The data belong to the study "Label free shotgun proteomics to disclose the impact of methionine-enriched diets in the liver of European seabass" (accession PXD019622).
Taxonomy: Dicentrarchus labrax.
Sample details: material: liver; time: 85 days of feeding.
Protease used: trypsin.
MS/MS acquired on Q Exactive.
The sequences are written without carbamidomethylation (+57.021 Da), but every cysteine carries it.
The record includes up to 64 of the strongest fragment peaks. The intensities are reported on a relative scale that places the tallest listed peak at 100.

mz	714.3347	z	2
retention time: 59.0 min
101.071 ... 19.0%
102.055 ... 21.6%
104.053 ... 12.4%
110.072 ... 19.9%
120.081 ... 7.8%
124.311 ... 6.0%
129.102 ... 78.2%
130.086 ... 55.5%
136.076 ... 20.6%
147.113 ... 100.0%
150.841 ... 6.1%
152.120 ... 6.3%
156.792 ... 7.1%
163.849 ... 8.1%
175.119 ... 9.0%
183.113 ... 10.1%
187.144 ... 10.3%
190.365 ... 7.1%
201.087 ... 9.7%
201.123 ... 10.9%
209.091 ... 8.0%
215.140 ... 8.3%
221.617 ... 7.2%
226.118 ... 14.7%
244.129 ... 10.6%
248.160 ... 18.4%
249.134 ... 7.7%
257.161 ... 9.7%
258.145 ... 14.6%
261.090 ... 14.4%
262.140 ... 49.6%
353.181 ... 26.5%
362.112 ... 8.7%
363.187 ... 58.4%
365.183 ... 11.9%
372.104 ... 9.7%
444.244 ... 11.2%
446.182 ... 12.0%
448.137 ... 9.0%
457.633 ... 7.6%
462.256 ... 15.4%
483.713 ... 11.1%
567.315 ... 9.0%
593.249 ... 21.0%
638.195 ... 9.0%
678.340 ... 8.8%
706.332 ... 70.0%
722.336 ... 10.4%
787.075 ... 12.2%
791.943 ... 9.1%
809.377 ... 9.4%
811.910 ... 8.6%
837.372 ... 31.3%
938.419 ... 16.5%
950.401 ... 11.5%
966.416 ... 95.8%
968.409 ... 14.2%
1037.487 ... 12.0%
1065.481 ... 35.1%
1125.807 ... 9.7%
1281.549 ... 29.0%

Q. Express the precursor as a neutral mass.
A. A neutral mass of 1426.655 Da follows from (m/z − 1.00728) × 2.

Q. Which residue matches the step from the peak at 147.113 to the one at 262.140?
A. Between the peaks lies a gap of 115.027, matching aspartate (D), for which the residue mass is 115.027.

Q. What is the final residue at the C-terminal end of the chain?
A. K, that is, lysine.

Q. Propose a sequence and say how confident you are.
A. RCEFIMEVTDK - high

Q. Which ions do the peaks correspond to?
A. [(147.113, "y1"), (262.140, "y2"), (363.187, "y3"), (462.256, "y4"), (722.336, "y6"), (446.182, "b3"), (593.249, "b4"), (706.332, "b5"), (837.372, "b6"), (966.416, "b7"), (483.713, "b7^2"), (1065.481, "b8"), (1281.549, "b10"), (129.102, "y1-H2O"), (130.086, "y1-NH3"), (244.129, "y2-H2O"), (444.244, "y4-H2O"), (678.340, "a5"), (809.377, "a6"), (938.419, "a7"), (1037.487, "a8"), (183.113, "internal-VT-H2O"), (201.123, "internal-VT"), (261.090, "internal-ME"), (102.055, "immonium E"), (104.053, "immonium M"), (120.081, "immonium F")]

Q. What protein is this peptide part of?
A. UTP--glucose-1-phosphate uridylyltransferase (ugp2b, A0A8C4FEI9), residues 260 to 270; number of other genes with the same peptide: 1.

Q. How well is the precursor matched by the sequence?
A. m/z calculated: 714.3365. Resulting error: -2.5 ppm.

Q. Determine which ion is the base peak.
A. m/z 147.113 corresponds to y1, i.e. the last residue (K), charge 1+.

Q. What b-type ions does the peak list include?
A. b3, b4, b5, b6, b7, b8 and b10.